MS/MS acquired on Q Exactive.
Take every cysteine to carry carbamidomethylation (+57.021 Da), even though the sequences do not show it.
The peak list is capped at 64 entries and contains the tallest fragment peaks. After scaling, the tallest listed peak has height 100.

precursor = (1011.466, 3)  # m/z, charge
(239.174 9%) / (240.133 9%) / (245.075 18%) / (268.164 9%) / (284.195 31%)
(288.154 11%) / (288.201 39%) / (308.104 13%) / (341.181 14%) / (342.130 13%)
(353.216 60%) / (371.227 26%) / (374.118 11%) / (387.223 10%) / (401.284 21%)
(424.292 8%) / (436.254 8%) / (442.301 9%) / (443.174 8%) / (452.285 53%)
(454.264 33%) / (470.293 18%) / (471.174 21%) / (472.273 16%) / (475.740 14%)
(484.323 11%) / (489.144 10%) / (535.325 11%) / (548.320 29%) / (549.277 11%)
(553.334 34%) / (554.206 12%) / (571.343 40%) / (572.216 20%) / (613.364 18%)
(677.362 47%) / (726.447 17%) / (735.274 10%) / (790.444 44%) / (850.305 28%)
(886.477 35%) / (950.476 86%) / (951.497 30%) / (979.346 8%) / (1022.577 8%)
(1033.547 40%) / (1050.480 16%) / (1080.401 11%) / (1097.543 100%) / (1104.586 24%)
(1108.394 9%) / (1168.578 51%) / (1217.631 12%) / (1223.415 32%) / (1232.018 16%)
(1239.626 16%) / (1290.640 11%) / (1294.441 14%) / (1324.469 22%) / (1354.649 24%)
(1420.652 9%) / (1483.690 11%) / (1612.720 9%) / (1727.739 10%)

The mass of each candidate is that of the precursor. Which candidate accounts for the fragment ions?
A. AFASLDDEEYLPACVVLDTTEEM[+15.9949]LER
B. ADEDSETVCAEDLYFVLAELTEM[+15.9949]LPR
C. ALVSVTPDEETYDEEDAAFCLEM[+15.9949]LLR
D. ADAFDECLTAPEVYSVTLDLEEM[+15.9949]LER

Option: C; peptide: ALVSVTPDEETYDEEDAAFCLEM[+15.9949]LLR. Matching the b and y ions to the spectrum gives 0 for A, 0 for B, 20 for C and 1 for D.

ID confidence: 0.99
Fragment matches: 1097.543 [y(8)], 950.476 [y(7)], 353.216 [b(4)-H2O], 452.285 [b(5)-H2O], 1168.578 [y(9)], 677.362 [y(5)], 790.444 [y(6)], 1033.547 [y(8)-CH4SO], 571.343 [b(6)], 288.201 [y(2)], 886.477 [y(7)-CH4SO], 553.334 [b(6)-H2O], 284.195 [b(3)], 548.320 [y(4)], 371.227 [b(4)], 1104.586 [y(9)-CH4SO], 1354.649 [y(11)], 401.284 [y(3)], 471.174 [PDEE internal], 572.216 [PDEET internal], 245.075 [DE internal], 613.364 [y(5)-CH4SO], 470.293 [b(5)], 726.447 [y(6)-CH4SO], 1239.626 [y(10)], 475.740 [y(7)^2], 342.130 [PDE internal], 308.104 [FC internal], 1483.690 [y(12)], 549.277 [y(8)^2], 374.118 [DEE internal], 484.323 [y(4)-CH4SO], 288.154 [SVT internal], 1290.640 [y(11)-CH4SO], 489.144 [DEED internal], 1727.739 [y(14)], 387.223 [VSVT internal], 735.274 [PDEETY internal], 1612.720 [y(13)], 442.301 [a(5)], 1420.652 [b(13)], 443.174 [TPDE internal]